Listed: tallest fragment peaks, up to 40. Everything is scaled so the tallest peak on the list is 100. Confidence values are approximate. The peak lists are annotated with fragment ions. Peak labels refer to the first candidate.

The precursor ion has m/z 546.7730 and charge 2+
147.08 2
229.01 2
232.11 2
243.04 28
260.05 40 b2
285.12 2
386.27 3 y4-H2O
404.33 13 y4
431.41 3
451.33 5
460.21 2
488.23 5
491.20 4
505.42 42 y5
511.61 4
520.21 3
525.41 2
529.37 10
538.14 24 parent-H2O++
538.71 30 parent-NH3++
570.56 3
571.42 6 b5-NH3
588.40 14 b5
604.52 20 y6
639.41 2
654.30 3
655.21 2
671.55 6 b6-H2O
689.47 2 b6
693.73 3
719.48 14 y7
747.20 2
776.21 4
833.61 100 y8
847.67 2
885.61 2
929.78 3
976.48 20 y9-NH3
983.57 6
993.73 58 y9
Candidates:
* VC(cam)NDVTGTVK	99%
PTMs: carbamidomethylation on C2; Elemental formula: C44H77N13O17S; Monoisotopic mass: 1091.5281 Da; Precursor error: +3.1 ppm; Explained intensity: 78%; Cleavages seen: 6 of 9; Measured neutral mass: 1091.531 Da

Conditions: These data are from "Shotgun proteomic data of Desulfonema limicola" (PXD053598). The sample analysed here came from Desulfonema limicola str. Jadebusen. Sample conditions: strain: Jadebusen; material: cells; extract: whole-cell urea/thiourea lysate, tryptic in-solution digest (shotgun). The protease used was trypsin. Source instrument: Bruker Daltonics amaZon series. Fragments were measured at unit resolution, so match them within 0.5 m/z.